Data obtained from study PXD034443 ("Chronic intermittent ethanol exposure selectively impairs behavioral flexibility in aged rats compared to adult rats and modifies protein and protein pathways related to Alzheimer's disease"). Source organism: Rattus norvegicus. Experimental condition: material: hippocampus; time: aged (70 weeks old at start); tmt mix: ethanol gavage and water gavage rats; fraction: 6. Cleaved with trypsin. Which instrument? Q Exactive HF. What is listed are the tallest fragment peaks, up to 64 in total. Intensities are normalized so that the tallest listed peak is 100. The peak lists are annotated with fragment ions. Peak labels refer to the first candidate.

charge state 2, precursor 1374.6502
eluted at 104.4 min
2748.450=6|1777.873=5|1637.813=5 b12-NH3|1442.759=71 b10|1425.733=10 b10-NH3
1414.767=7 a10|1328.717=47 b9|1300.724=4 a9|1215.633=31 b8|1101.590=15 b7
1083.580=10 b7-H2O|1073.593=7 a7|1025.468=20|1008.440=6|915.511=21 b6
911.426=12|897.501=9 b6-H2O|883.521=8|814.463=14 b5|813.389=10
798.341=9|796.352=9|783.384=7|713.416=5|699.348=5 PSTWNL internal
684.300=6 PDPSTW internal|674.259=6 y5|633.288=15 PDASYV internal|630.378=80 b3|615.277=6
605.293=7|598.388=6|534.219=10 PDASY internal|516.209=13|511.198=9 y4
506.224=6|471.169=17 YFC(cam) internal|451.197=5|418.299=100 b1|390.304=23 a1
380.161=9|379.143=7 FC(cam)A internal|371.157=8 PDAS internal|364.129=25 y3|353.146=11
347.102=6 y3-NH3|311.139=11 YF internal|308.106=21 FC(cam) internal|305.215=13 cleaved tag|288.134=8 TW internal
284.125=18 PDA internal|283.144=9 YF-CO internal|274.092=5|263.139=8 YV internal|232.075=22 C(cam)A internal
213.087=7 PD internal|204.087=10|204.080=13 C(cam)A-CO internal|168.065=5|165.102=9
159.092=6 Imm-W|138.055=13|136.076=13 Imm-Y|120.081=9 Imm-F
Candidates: {"(tmtpro)-IPDPSTWNLNPDASYVYFC(cam)AN": "very high"}
Calculated mass: 2747.2862 Da; Error: -0.1 ppm; Matched intensity: 78%; Bonds covered: 11 of 20